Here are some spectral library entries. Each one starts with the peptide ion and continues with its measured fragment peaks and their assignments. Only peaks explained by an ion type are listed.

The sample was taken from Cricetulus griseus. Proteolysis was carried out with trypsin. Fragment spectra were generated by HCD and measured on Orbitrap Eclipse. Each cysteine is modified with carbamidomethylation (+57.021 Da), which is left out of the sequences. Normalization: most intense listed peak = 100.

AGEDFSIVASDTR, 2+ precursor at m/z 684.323
(159.08) 6 int AS, (171.11) 4 int VA, (173.13) 7 int SI-CO, (175.12) 20 y1, (187.07) 13 int GE
(201.12) 9 int SI, (235.11) 8 int FS, (245.08) 7 int ED, (258.11) 14 b3, (263.10) 4 int DF
(276.17) 53 y2, (302.10) 15 int GED, (355.12) 4 b4-H2O, (373.13) 23 b4, (478.22) 17 y4
(492.21) 14 a5, (520.21) 8 b5, (549.26) 48 y5, (589.23) 8 b6-H2O, (607.23) 7 b6
(648.33) 95 y6, (702.31) 5 b7-H2O, (761.41) 41 y7, (848.45) 100 y8, (995.51) 30 y9
(1110.54) 24 y10
How sure: 0.99